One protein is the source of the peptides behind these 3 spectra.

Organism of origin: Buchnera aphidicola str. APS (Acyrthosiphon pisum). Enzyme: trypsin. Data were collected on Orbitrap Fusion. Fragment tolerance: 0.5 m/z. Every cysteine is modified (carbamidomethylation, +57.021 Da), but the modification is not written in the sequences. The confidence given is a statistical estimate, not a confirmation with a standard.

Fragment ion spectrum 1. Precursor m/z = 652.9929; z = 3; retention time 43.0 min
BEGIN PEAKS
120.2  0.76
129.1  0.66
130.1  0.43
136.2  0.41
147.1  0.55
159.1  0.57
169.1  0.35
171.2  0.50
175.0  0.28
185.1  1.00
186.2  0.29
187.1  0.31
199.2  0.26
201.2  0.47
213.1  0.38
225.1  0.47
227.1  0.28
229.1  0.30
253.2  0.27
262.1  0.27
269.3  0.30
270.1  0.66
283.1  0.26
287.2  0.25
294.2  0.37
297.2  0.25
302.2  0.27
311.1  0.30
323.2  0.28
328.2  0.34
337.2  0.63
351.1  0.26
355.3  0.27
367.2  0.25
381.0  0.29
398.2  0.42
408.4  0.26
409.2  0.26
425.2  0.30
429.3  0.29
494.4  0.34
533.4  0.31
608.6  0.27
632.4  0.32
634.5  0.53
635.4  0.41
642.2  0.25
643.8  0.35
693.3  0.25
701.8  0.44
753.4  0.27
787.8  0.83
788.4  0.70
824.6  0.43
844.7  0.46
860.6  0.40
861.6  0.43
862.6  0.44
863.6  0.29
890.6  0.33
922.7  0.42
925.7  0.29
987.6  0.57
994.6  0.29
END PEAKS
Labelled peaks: 147.1 -> y1+, 294.2 -> y2+, 408.4 -> y3+, 753.4 -> y6+, 890.6 -> y7+, 987.6 -> y8+, 494.4 -> y8++, 608.6 -> y10++, 701.8 -> y11++, 787.8 -> y13++, 844.7 -> y14++, 922.7 -> y16++, 171.2 -> b2+, 270.1 -> b3+, 129.1 -> y1-H2O+, 355.3 -> a4+, 120.2 -> immonium F, 159.1 -> immonium W
ID: LGVIGDWDNPHLTMNFK (prob. 99%)

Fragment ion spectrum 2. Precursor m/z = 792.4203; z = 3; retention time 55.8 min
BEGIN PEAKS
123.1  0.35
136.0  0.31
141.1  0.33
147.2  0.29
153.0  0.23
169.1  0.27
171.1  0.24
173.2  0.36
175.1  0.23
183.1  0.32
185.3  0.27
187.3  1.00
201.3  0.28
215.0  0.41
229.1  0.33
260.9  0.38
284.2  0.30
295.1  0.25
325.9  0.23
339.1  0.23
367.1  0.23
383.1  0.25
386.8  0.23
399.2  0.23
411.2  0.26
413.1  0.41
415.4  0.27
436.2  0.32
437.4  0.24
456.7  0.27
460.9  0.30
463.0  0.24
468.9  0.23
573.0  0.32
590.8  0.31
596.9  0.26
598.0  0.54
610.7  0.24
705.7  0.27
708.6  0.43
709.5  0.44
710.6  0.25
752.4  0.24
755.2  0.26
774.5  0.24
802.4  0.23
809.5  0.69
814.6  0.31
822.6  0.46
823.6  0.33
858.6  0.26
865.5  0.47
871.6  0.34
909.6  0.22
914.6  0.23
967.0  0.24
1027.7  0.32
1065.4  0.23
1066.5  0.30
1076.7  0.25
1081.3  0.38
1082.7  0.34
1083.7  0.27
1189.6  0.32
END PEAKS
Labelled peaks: 147.2 -> y1+, 260.9 -> y2+, 814.6 -> y7+, 1076.7 -> y9+, 1189.6 -> y10+, 708.6 -> y12++, 752.4 -> y13++, 802.4 -> y14++, 967.0 -> y17++, 1081.3 -> y19++, 215.0 -> b2+, 914.6 -> y16-H2O++, 187.3 -> a2+, 136.0 -> immonium Y
ID: TINNSLETSIILYVSHELSNK (prob. 99%)

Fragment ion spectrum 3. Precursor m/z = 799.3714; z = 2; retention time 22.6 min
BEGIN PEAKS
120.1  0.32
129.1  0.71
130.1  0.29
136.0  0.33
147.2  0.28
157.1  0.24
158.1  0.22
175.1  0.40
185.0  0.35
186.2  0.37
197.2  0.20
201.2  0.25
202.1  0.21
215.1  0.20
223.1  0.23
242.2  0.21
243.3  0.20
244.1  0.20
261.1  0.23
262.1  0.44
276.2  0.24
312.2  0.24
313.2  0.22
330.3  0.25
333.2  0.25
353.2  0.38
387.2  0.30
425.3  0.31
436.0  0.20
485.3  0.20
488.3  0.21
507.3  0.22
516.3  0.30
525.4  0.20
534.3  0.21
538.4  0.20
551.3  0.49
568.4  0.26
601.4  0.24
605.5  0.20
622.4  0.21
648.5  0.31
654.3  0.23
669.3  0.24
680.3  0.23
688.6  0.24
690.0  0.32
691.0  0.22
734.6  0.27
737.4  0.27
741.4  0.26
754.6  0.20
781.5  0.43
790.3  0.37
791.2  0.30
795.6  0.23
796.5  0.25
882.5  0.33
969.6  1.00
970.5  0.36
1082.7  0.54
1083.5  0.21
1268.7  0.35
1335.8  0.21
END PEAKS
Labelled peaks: 147.2 -> y1+, 276.2 -> y2+, 551.3 -> y4+, 680.3 -> y5+, 781.5 -> y6+, 882.5 -> y7+, 969.6 -> y8+, 485.3 -> y8++, 1082.7 -> y9+, 1268.7 -> y11+, 330.3 -> b3+, 387.2 -> b4+, 516.3 -> b5+, 129.1 -> y1-H2O+, 534.3 -> y4-NH3+, 312.2 -> b3-H2O+, 488.3 -> a5+, 601.4 -> a6+, 790.3 -> precursor-H2O++, 120.1 -> immonium F, 970.5 -> y8+ isotope, 1083.5 -> y9+ isotope
ID: SNQGEISTTEFQEK (prob. 99%)

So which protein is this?
Isoleucine--tRNA ligase (ileS, P57249).

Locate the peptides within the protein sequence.
SNQGEISTTEFQEK (112-125), LGVIGDWDNPHLTMNFK (144-160), TINNSLETSIILYVSHELSNK (833-853).

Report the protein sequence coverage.
Together they cover 52 out of 940 residues (6%).